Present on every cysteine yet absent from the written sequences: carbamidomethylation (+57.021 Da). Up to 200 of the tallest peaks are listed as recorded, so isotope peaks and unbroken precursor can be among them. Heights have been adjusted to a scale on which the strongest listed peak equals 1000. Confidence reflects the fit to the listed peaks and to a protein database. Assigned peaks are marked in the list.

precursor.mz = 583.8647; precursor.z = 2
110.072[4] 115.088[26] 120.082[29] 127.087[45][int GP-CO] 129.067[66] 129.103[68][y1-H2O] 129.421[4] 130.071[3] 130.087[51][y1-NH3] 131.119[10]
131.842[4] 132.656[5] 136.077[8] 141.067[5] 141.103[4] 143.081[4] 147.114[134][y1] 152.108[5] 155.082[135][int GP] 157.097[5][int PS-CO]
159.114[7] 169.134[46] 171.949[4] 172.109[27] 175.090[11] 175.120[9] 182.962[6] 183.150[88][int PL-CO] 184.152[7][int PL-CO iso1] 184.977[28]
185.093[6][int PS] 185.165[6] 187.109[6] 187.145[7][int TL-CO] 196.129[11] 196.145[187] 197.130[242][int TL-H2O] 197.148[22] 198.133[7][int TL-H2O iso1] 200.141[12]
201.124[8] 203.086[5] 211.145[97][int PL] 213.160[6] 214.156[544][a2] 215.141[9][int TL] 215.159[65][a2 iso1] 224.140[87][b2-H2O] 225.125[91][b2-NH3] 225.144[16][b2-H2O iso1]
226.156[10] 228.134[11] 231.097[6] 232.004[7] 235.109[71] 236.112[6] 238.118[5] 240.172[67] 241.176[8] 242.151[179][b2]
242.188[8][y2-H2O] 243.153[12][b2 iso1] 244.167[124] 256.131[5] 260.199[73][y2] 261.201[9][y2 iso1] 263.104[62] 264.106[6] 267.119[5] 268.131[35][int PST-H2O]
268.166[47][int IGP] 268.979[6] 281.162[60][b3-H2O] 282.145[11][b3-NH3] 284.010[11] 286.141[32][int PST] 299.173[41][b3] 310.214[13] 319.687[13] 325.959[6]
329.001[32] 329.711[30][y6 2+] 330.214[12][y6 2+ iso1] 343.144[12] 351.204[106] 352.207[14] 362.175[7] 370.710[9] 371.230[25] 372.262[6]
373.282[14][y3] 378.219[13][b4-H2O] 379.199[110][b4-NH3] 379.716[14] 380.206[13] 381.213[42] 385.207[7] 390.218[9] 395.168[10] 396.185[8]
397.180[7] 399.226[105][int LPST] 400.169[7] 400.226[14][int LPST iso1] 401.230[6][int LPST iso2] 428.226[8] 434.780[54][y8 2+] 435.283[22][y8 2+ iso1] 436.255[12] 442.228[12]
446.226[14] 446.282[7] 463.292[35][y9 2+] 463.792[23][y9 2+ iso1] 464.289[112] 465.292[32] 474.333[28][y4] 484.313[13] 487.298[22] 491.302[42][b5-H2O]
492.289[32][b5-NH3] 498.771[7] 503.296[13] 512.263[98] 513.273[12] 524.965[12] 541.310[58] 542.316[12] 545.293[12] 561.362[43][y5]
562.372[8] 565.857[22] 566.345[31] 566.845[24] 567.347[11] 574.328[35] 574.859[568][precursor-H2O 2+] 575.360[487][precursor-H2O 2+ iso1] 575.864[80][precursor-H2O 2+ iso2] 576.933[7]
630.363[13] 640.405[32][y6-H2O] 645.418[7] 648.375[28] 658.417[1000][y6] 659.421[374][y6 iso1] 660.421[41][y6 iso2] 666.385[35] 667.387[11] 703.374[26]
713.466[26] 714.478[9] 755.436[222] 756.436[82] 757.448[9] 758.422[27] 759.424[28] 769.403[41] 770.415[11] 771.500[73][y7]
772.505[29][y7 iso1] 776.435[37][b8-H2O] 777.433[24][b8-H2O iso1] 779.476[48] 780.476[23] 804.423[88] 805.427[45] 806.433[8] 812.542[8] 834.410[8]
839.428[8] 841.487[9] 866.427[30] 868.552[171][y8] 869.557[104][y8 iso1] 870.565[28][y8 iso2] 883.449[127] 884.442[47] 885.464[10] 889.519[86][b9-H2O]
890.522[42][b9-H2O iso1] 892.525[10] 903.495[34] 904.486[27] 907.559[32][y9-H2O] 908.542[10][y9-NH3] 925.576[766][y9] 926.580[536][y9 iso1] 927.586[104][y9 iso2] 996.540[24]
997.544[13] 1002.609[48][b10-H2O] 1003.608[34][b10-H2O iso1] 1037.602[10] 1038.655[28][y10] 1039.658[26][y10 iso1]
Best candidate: QIGPLPSTLIK 99%
Theoretical neutral mass: 1165.7071 Da; Intensity explained: 71%; Protein: Thioredoxin domain-containing protein 15 (TXNDC15, Q96J42); Location: 310-320; Species: Homo sapiens; Precursor neutral mass: 1165.715 Da

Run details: Organism(s): Homo sapiens. Method used for fragmentation: HCD.